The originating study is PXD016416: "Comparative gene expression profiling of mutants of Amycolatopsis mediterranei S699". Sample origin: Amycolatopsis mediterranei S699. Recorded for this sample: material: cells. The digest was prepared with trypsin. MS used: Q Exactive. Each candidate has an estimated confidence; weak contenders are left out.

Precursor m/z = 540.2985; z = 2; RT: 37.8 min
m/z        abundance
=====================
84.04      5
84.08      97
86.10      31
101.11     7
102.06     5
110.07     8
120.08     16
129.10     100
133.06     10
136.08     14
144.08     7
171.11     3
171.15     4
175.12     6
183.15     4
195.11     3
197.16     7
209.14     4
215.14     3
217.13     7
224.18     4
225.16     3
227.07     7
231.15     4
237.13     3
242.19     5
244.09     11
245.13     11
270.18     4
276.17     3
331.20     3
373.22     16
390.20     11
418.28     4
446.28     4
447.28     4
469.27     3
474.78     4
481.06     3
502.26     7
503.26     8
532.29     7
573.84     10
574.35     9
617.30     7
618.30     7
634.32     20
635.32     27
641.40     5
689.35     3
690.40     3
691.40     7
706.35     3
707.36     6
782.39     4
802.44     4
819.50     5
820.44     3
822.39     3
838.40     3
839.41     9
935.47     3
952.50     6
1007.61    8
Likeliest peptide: KLGFPFKEN
Chance of being right: 0.99
Mods: none
Formula: C52H78N12O13
Calculated monoisotopic mass: 1078.5811 Da
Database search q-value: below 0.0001
Source protein: Large ribosomal subunit protein uL5 (rplE, A0A9R0NRD2)
Residues: 179-187
Order taken from the database: K1-L2, G3-F4, P5-F6, K7-E8
Ions assigned: 84.08 [immonium K-NH3], 86.10 [immonium L/I], 634.32 [y5], 373.22 [internal PFK], 120.08 [immonium F], 390.20 [y3], 244.09 [y2-H2O], 133.06 [y1], 101.11 [a1], 502.26 [internal PFKE], 617.30 [y5-NH3], 84.04 [immonium E-H2O], 102.06 [immonium E], 242.19 [b2], 418.28 [a4], 446.28 [b4], 224.18 [b2-H2O], 690.40 [b6], 225.16 [b2-NH3], 838.40 [y7]